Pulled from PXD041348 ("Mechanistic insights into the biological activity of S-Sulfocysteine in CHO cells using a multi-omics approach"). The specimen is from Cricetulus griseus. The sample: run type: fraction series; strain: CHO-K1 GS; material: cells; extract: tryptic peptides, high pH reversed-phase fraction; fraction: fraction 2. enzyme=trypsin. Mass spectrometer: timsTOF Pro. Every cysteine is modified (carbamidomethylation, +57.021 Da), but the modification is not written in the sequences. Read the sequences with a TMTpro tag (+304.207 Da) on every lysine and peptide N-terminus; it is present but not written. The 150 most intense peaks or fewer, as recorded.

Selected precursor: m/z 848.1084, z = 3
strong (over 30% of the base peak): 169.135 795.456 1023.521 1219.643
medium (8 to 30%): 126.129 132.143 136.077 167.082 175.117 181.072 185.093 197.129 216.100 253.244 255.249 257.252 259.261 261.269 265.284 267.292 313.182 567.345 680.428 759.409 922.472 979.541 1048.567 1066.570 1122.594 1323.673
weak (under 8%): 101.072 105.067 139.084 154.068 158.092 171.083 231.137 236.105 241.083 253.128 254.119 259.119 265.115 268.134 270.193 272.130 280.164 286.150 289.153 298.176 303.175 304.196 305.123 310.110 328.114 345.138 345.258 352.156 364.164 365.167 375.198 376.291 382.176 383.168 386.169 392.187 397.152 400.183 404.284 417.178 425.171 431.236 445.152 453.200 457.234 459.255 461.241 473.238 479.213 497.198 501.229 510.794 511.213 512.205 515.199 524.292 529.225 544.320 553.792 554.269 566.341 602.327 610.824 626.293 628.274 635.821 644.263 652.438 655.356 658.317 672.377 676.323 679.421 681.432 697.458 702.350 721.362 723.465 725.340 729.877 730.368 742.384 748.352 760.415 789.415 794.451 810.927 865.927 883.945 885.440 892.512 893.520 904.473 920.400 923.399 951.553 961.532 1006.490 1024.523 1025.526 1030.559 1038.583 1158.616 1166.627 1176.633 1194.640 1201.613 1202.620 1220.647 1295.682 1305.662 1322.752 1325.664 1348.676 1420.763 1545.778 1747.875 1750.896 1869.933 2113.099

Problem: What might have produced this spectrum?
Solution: VYLDPSSQEPVTYSQLQQR
Probability correct: 0.99

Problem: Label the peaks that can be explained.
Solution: 101.07: imm Q, 126.13: reporter ion, 132.14: reporter ion, 136.08: imm Y, 158.09: y1-NH3, 167.08: internal PS-H2O, 169.14: internal PV-CO, 175.12: y1, 185.09: internal PS, 197.13: internal PV, 280.16: internal PVT-H2O, 286.15: y2-NH3, 298.18: internal PVT, 303.18: y2, 345.14: internal SQE, 376.29: a1, 400.18: internal PSSQ, 404.28: b1, 431.24: y3, 461.24: internal PVTY, 529.23: internal PSSQE, 544.32: y4, 567.35: b2, 652.44: a3, 655.36: y5-NH3, 672.38: y5, 680.43: b3, 681.43: b3 isotope, 729.88: y12-H2O^2+, 730.37: y12-NH3^2+, 742.38: y6-NH3, 759.41: y6, 760.42: y6 isotope, 795.46: b4, 865.93: y15-NH3^2+, 892.51: b5, 893.52: b5 isotope, 922.47: y7, 961.53: b6-H2O, 979.54: b6, 1006.49: y8-NH3, 1023.52: y8, 1024.52: y8 isotope, 1025.53: y8 2nd isotope, 1038.58: a7, 1048.57: b7-H2O, 1066.57: b7, 1122.59: y9, 1194.64: b8, 1219.64: y10, 1220.65: y10 isotope, 1295.68: a9, 1305.66: b9-H2O, 1323.67: b9, 1348.68: y11, 1545.78: y13-H2O, 1747.88: y15